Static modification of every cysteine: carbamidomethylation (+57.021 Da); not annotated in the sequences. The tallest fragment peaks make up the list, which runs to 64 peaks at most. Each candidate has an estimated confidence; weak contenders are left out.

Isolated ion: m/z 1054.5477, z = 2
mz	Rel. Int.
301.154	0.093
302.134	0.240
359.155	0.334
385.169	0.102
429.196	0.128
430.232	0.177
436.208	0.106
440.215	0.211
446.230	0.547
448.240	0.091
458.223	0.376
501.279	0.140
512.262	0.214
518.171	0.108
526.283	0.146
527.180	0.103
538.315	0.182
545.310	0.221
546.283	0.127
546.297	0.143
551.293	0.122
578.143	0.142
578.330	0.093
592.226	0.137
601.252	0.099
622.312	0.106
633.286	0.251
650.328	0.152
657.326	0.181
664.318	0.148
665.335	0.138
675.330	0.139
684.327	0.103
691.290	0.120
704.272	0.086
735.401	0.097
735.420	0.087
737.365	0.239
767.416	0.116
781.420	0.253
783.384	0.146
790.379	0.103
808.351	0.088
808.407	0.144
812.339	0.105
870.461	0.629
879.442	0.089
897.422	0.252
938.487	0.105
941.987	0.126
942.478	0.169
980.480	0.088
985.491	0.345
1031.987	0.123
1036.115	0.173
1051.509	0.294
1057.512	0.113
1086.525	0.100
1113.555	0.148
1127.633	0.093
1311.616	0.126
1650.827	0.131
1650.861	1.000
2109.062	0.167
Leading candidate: TEAGVPLVDIQDPVEVPSSR (confidence 0.90)
Calculated monoisotopic mass: 2107.0797 Da
Precursor error: +0.5 ppm
Intensity explained: 38%
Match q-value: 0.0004
Protein's organism: Mus musculus
Precursor neutral mass: 2107.081 Da
Order not fixed by the main ion series: T1-A3, P6-V8, D9-I10, P13-E15, P17-R20
Peak labels:
* 446.23 = y4
* 545.31 = y5
* 870.46 = y8
* 985.49 = y9
* 1113.56 = y10
* 1650.86 = y15
* 302.13 = b3
* 359.16 = b4
* 458.22 = b5
* 767.42 = b8
* 657.33 = y6-NH3
* 440.22 = b5-H2O

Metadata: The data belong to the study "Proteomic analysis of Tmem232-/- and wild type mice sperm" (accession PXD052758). The sample was prepared from Mus musculus. Sample details: material: sperm from caudal epididymis; time: 8 weeks old; multiplexed genotypes: Tmem232 knockout and wild type. The peptides come from proteins digested with trypsin. The data come from timsTOF Pro. Multiply charged fragments may be listed at their singly charged m/z, since the data were charge-deconvoluted.